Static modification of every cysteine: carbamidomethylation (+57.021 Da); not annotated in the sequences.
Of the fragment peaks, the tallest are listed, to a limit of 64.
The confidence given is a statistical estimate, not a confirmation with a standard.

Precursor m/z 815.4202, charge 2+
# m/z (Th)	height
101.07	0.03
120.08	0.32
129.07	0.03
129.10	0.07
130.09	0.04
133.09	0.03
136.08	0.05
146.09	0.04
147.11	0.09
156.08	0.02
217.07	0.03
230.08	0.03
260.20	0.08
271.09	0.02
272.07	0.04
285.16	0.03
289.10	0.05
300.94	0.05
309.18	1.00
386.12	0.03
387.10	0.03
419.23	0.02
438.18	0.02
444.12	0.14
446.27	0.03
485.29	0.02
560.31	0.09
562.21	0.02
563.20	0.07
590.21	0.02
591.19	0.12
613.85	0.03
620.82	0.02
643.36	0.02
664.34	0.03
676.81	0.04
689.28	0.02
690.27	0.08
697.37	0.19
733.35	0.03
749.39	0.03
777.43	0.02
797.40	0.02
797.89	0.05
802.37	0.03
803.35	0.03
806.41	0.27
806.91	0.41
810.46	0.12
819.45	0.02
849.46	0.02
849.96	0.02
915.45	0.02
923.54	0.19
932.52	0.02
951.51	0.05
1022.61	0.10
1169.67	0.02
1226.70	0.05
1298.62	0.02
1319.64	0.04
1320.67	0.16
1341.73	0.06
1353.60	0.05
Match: QCDGFVLLHNGEIK (confident, 99%)
Chemical formula: C71H112N20O22S; Precursor error: +17.0 ppm; Bonds covered: 11 of 13; Species: Carnobacterium maltaromaticum; Order taken from the database: Q1-C2, G11-E12
Ion assignments:
| m/z | ion |
|---|---|
| 806.91 | precursor-NH3(2+) |
| 120.08 | immonium F |
| 806.41 | precursor-H2O(2+) |
| 923.54 | y8 |
| 697.37 | y6 |
| 444.12 | b4-NH3 |
| 810.46 | y7 |
| 591.19 | b5-NH3 |
| 1022.61 | y9 |
| 147.11 | y1 |
| 560.31 | y5 |
| 260.20 | y2 |
| 690.27 | b6-NH3 |
| 129.10 | y1-H2O |
| 1341.73 | y12 |
| 289.10 | b2 |
| 1353.60 | b12-NH3 |
| 1226.70 | y11 |
| 272.07 | b2-NH3 |
| 676.81 | b12-H2O(2+) |
| 130.09 | y1-NH3 |
| 803.35 | b7-NH3 |
| 613.85 | y11(2+) |
| 446.27 | y4 |
| 387.10 | b3-NH3 |
| 733.35 | b13-H2O(2+) |
| 101.07 | a1 |
| 802.37 | b7-H2O |
| 386.12 | b3-H2O |
| 271.09 | b2-H2O |
| 915.45 | b8-H2O |
| 438.18 | int. HNGE |
| 689.28 | b6-H2O |
| 1169.67 | y10 |
| 590.21 | b5-H2O |

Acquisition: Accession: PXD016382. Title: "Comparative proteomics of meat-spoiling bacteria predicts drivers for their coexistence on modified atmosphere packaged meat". Sample conditions: material: bacterial cells; medium: meat simulation medium; time: exponential growth phase. Protease for the digest: trypsin. Spectra from Q Exactive HF-X, fragmentation method HCD.